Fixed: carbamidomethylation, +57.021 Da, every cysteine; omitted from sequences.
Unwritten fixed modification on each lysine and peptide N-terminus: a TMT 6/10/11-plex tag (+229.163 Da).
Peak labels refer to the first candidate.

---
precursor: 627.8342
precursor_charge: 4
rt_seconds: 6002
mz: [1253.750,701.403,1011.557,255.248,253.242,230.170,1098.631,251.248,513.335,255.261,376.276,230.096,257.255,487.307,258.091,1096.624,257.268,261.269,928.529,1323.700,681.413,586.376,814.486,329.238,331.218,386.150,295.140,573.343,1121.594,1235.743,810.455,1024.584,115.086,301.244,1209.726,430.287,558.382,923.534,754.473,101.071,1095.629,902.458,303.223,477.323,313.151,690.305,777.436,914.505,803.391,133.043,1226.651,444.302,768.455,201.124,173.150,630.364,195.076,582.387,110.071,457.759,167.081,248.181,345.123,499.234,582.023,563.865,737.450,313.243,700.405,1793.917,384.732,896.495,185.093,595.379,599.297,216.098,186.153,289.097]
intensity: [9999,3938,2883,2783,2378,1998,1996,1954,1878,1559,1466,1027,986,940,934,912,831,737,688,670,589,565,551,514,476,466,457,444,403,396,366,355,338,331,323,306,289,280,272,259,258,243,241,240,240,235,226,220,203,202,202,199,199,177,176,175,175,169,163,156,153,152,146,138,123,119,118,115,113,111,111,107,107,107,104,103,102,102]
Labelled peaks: 376.28: y1; 513.34: y2; 754.47: y4; 914.51: y5; 457.76: y5^2+; 1011.56: y6; 1226.65: y8; 1323.70: y9; 329.24: b1; 430.29: b2; 487.31: b3; 586.38: b4; 701.40: b5; 814.49: b6; 928.53: b7; 737.45: y4-NH3; 301.24: a1; 558.38: a4; 295.14: PSQ-H2O internal; 313.15: PSQ internal; 345.12: CPS internal; 386.15: QPC internal; 499.23: PCQL internal; 101.07: immonium Q; 110.07: immonium H; 133.04: immonium C(cam); 230.17: whole tag
Top hit: VTGVDINPCPSQPCQLHK 0.99
Modified residues: only the fixed ones
Calculated monoisotopic mass: 2507.3030 Da
Precursor mass error: +1.9 ppm
Intensity explained: 37%
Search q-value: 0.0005
Precursor neutral mass: 2507.308 Da
Looks chimeric with: TLEGFTK [z=2] - 444.30: b2; 477.32: y2; 573.34: b3; 630.36: b4; 681.41: y4; 777.44: b5; 810.46: y5; 923.53: y6

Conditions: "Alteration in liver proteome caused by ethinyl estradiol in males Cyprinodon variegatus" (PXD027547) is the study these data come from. Taxon: Cyprinodon variegatus. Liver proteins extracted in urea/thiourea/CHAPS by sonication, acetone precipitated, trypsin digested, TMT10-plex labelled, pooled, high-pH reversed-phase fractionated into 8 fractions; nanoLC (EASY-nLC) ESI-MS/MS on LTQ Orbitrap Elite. Recorded for this sample: run type: fraction series; material: liver; sex: male; TMT mix: 5 ethinyl estradiol 100 ng/L pools and 5 solvent control (DMSO) pools; time: 7 days exposure. Cleaved with trypsin. The instrument in this experiment was LTQ Orbitrap Elite.